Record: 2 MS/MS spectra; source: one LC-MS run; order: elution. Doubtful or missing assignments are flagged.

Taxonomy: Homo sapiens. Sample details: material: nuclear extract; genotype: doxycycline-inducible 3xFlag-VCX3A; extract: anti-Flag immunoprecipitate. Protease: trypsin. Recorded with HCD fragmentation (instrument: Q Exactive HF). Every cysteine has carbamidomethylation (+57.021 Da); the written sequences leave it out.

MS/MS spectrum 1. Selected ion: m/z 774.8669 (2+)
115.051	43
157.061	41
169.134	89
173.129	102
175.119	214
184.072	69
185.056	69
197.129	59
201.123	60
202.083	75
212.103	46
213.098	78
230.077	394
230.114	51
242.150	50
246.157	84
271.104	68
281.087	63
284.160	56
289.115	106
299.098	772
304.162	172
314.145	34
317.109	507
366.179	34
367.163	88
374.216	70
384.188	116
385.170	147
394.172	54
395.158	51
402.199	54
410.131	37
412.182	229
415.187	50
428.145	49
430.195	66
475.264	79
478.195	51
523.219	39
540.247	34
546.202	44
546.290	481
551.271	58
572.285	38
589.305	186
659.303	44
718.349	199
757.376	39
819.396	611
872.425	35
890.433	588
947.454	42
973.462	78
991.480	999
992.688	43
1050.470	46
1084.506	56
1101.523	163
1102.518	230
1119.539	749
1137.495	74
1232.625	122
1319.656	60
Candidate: N(+0.98)NSLQTATENTQAR, probability 60%; or NN(+0.98)SLQTATENTQAR, probability 40%
These differ only in where the modification sits.
Observed mass: 1547.719 Da
Peak labels, taking the likeliest candidate: int SL-CO at 173.129; y1 at 175.119; int SL at 201.123; a2 at 202.083; int QT-H2O at 212.103; b2 at 230.077; int QT at 230.114; int LQ at 242.150; y2 at 246.157; a3 at 289.115; b3-H2O at 299.098; b3 at 317.109; y3 at 374.216; a4 at 402.199; b4-H2O at 412.182; b4 at 430.195; y4 at 475.264; b5-H2O at 540.247; y10-H2O++ at 551.271; y5-NH3 at 572.285; y5 at 589.305; b6 at 659.303; y6 at 718.349; y7 at 819.396; y8-H2O at 872.425; y8 at 890.433; y9-H2O at 973.462; y9 at 991.480; y10-H2O at 1101.523; y10-NH3 at 1102.518; y10 at 1119.539; y11 at 1232.625; y12 at 1319.656

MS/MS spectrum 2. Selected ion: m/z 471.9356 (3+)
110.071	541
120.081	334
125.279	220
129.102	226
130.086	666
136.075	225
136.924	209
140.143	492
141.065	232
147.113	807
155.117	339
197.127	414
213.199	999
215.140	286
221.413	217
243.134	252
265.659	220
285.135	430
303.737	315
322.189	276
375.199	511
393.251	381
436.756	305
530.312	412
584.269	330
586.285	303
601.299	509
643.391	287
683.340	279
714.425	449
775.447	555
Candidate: (+26.02)-KGYPEVALHFVK, probability 90%
Calculated mass: 1412.7816 Da
Observed mass: 1412.785 Da
Peak labels: Imm-H at 110.071; Imm-F at 120.081; y1-H2O at 129.102; y1-NH3 at 130.086; Imm-Y at 136.075; y1 at 147.113; b1 at 155.117; y3++ at 197.127; y4++ at 265.659; int HF at 285.135; int ALH at 322.189; b3 at 375.199; y3 at 393.251; y4 at 530.312; b5-NH3 at 584.269; b5 at 601.299; y5 at 643.391; b6-NH3 at 683.340; y6 at 714.425